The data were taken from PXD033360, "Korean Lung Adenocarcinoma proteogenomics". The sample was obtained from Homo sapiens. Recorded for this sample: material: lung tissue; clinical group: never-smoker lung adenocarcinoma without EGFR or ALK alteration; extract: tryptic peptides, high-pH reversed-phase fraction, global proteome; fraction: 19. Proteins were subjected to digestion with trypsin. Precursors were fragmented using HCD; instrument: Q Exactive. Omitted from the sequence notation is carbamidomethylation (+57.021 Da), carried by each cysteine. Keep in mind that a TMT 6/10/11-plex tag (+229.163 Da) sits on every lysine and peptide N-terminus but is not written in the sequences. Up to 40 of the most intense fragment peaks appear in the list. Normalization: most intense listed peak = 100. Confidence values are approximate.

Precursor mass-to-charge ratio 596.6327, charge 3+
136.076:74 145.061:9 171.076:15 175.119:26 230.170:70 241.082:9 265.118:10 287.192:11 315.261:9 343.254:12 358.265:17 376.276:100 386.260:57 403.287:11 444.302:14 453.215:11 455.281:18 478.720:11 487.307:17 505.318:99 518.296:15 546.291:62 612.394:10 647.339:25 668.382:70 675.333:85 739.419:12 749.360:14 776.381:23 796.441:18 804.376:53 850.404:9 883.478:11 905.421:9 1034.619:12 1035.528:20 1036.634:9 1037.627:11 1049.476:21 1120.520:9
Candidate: GVCEETSGAYEK
Probability: 0.99
Lower-ranked matches: none found
Modified residues: only the fixed ones
Monoisotopic mass: 1786.8813 Da
Mass error: -2.8 ppm
Backbone bonds with an ion: 11 of 11
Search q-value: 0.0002
Species: Homo sapiens
Precursor neutral mass: 1786.876 Da
Order not fixed by the main ion series: none
Assignments: 136.076 immonium Y; 145.061 internal SG; 230.170 cleaved tag; 287.192 b1; 358.265 a2; 376.276 y1; 386.260 b2; 487.307 y2-H2O; 505.318 y2; 518.296 a3; 546.291 b3; 647.339 a4; 668.382 y3; 675.333 b4; 739.419 y4; 776.381 a5; 796.441 y5; 804.376 b5; 883.478 y6; 905.421 b6; 1049.476 b8; 1120.520 b9